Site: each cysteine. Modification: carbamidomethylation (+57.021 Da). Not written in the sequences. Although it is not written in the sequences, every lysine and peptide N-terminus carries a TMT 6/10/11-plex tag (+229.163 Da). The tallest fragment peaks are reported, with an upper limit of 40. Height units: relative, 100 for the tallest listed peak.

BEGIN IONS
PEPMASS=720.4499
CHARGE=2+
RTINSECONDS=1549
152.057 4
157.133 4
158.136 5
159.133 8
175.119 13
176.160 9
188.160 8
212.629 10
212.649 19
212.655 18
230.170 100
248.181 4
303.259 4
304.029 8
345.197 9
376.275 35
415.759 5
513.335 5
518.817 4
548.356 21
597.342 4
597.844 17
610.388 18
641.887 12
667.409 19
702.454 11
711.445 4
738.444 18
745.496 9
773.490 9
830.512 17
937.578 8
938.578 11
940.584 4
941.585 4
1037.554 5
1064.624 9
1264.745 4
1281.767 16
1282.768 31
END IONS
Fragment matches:
- tag ion, 230.170
- y1+, 376.275
- y6++, 548.356
- y4+, 667.409
- y5+, 738.444
- y3+, 610.388
- b4+, 830.512
- b2+, 702.454
- a3+, 745.496
- b3+, 773.490
- b1+, 345.197
- b6+, 1064.624
- y2+, 513.335
- b4++, 415.759
- prec-H2O++, 711.445
Top candidate: DKAGPHK
Conf.: near certain, 99%
PTMs: only the fixed ones | Calculated mass: 1438.8865 Da | Mass error: -0.9 ppm | Intensity explained: 55% | Backbone bonds with an ion: 6 of 6 | Organism: Mus musculus | Precursor neutral mass: 1438.885 Da

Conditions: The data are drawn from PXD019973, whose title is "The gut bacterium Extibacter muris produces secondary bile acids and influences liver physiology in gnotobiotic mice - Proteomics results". In terms of species, the sample is from Mus musculus. Sample conditions: material: liver. enzyme=trypsin. The experiment used Q Exactive HF as its mass spectrometer.